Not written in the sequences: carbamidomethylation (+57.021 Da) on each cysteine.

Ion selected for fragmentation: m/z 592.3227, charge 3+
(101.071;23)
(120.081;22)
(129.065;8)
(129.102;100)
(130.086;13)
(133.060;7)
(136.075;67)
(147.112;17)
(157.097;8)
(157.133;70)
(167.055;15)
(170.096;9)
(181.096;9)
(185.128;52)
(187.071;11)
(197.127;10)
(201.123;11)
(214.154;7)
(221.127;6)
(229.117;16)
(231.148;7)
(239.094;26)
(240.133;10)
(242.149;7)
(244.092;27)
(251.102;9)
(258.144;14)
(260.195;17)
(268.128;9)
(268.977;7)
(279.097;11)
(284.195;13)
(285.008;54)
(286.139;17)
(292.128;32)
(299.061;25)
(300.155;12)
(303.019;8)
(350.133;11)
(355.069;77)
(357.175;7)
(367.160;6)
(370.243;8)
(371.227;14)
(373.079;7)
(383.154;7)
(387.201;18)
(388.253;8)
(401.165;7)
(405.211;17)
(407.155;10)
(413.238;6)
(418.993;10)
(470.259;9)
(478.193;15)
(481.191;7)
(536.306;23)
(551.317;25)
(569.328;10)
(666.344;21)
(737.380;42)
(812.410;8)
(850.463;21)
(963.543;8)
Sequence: ALVEGVDQLLADYQIK
Estimated probability: 99%
Modifications: none
Calculated mass: 1773.9513 Da
Precursor mass error: -2.8 ppm
Explained intensity: 55%
Backbone bonds with an ion: 13 of 15
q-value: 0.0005
Protein's organism: Equus caballus
Stretches of unproven order: A1-L2, D7-Q8
Fragment ions:
ion	m/z
y1	147.11
y2	260.20
y3	388.25
y4	551.32
y5	666.34
y6	737.38
y7	850.46
y8	963.54
b2	185.13
b3	284.20
b4	413.24
b5	470.26
b6	569.33
b8	812.41
y1-H2O	129.10
y1-NH3	130.09
y3-H2O	370.24
y3-NH3	371.23
a2	157.13
int. VEG-H2O	268.13
int. VEG	286.14
int. LAD	300.16
int. ADY	350.13
int. DQL	357.18
int. EGVD	401.17
int. YQI	405.21
int. DYQ	407.16
int. ADYQ	478.19
immonium Q	101.07
immonium Y	136.08

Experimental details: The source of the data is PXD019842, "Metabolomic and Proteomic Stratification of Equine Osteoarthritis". The sample was taken from Equus caballus. Recorded for this sample: material: synovial fluid; extract: ProteoMiner depleted. Proteins were proteolysed with trypsin. Measurements were performed with Q Exactive as the instrument.